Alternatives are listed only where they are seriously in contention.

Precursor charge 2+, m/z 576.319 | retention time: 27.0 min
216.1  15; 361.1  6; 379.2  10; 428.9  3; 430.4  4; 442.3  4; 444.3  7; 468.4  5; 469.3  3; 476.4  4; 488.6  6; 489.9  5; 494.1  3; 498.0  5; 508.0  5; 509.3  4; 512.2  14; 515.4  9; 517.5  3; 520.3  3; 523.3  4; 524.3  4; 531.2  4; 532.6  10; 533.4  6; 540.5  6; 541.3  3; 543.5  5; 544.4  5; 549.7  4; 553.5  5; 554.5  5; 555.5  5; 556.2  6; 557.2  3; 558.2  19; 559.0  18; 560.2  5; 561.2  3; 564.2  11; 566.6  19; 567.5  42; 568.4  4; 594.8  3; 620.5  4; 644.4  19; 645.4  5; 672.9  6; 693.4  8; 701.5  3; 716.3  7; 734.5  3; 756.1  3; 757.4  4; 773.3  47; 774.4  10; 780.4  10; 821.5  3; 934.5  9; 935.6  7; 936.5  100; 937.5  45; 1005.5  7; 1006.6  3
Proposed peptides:
1. SKYEAELLAK: very strong
Modifications: none
Elemental formula: C52H86N12O17
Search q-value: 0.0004
Precursor neutral mass: 1150.623 Da
Interpreted peaks:
- 216.1: b2
- 361.1: b3-H2O
- 379.2: b3
- 444.3: y4
- 532.6: y9²⁺
- 567.5: p-H2O²⁺
- 644.4: y6
- 645.4: y6 13C
- 773.3: y7
- 774.4: y7 13C
- 821.5: b7
- 934.5: b8
- 936.5: y8
- 937.5: y8 13C
- 1005.5: b9
- 1006.6: b9 13C

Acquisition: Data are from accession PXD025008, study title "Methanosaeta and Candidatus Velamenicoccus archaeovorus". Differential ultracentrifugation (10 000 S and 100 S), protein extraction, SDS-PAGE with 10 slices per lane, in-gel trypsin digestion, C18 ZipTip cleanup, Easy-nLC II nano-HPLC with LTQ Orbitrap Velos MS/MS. Conditions of this sample: run type: fraction series; organism: Methanosaeta and Candidatus Velamenicoccus archaeovorus (enrichment culture); material: cells; medium: methanogenic medium with limonene as carbon source; extract: 10 000 S pellet (10kS cells); fraction: gel slice 01. The digestion used trypsin. The instrument in this experiment was LTQ Orbitrap Velos; ions were fragmented by CID. Fragment masses are of low resolution, good to about 0.5 m/z.